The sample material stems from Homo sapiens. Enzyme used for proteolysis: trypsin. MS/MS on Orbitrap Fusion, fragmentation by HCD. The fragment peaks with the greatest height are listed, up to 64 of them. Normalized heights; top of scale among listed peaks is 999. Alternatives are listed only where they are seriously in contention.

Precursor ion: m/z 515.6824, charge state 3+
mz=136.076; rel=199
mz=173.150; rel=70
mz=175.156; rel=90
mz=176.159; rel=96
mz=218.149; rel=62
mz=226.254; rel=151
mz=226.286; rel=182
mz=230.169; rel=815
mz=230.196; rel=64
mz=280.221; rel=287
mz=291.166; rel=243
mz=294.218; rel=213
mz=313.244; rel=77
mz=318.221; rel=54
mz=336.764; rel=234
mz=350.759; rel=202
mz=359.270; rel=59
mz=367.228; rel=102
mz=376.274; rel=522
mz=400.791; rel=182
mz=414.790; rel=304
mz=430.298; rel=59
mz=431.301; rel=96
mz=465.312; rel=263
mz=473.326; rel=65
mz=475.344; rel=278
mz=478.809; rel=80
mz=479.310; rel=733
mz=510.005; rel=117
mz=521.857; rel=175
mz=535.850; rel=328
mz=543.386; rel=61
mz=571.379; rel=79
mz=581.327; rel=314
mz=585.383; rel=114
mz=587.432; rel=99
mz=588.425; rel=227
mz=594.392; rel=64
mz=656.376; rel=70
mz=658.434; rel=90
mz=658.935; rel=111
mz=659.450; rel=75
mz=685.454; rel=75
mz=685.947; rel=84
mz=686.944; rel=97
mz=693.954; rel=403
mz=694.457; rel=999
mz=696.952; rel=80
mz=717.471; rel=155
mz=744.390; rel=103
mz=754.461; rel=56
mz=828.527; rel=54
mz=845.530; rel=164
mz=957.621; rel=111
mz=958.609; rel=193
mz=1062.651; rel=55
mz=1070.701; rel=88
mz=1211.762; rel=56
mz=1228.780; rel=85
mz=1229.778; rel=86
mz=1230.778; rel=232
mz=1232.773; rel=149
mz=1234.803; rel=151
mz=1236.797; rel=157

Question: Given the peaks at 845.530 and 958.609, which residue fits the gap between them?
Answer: The separation is 113.079, consistent with leucine or isoleucine (L/I) at residue mass 113.084.

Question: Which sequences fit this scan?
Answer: [TMT6plex]-K[TMT6plex]LQELVK[TMT6plex]
Certainty: 0.99

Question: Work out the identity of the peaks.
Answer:
y1 376.274
y2 475.344
y3 588.425
y4 717.471
y5 845.530
y6 958.609
b1 587.432
b1(2+) 294.218
b2(2+) 350.759
b3(2+) 414.790
b4 957.621
b4(2+) 479.310
b5 1070.701
b5(2+) 535.850
b6(2+) 585.383
p-17(3+) 510.005
cleaved tag 230.169

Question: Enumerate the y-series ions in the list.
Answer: y1, y2, y3, y4, y5 and y6.

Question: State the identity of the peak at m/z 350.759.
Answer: The identity of the m/z 350.759 peak is b2(2+): the first 2 residues (KL), charge 2+.

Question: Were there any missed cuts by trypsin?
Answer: missed=1; after K1.

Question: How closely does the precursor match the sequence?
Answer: The calculated m/z is 515.6829, so the error is -1.1 ppm.